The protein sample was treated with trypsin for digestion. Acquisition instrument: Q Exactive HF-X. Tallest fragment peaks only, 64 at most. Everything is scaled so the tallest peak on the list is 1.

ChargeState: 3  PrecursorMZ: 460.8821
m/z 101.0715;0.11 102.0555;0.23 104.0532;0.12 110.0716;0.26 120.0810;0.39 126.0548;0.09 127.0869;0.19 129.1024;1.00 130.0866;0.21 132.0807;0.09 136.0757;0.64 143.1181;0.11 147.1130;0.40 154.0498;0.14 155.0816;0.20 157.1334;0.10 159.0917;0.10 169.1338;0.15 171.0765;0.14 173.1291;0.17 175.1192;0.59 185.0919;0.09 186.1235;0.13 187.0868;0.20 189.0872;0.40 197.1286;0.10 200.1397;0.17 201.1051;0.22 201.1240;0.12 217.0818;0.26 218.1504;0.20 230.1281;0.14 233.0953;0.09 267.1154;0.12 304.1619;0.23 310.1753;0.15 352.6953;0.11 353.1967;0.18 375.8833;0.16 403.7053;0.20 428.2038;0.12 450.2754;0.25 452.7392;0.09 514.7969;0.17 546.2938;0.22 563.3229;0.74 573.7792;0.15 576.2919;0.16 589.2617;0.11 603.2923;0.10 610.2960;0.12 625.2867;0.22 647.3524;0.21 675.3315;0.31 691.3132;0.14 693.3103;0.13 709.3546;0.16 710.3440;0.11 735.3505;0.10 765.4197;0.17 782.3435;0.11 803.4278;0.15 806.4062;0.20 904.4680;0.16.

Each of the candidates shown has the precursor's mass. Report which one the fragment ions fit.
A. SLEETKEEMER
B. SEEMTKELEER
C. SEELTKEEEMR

The answer is SEEMTKELEER, option B. Compare the matched b and y ions: 3 for A, 8 for B and 2 for C.

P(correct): 99%
Labelled peaks: 102.0555 [immonium E] | 104.0532 [immonium M] | 175.1192 [y1] | 189.0872 [a2] | 217.0818 [b2] | 304.1619 [y2] | 452.7392 [y7(2+)] | 546.2938 [y4] | 573.7792 [y9-18(2+)] | 675.3315 [y5] | 803.4278 [y6] | 904.4680 [y7]